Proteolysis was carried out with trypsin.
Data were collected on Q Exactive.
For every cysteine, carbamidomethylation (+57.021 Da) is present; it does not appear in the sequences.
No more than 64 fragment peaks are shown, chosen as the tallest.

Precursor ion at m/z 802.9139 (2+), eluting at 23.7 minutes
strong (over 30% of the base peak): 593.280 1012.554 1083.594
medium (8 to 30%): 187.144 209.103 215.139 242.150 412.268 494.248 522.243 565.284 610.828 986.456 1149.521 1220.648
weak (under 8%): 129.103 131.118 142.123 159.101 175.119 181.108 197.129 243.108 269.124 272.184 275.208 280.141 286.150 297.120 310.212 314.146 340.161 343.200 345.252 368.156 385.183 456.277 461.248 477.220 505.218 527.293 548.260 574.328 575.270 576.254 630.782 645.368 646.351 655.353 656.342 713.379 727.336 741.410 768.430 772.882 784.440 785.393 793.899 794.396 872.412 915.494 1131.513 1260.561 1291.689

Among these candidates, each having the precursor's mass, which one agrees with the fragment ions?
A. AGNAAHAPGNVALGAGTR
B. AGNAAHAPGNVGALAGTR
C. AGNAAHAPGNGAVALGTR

Best fit: A

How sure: confident, 99%
Peak identities: y1 at 175.12 | int. AH-CO at 181.11 | int. AH at 209.10 | int. ALG at 242.15 | b3 at 243.11 | int. PGN at 269.12 | int. AAH at 280.14 | a4 at 286.15 | b4-NH3 at 297.12 | b4 at 314.15 | int. APGN at 340.16 | b5-NH3 at 368.16 | b5 at 385.18 | y5 at 461.25 | a6 at 494.25 | b6-NH3 at 505.22 | b6 at 522.24 | a7 at 565.28 | y6 at 574.33 | b7-H2O at 575.27 | b7-NH3 at 576.25 | b7 at 593.28 | y13²⁺ at 610.83 | y7 at 645.37 | y14²⁺ at 646.35 | p-NH3²⁺ at 794.40 | y10 at 915.49 | y11 at 1012.55 | y12 at 1083.59 | y13 at 1220.65 | y14 at 1291.69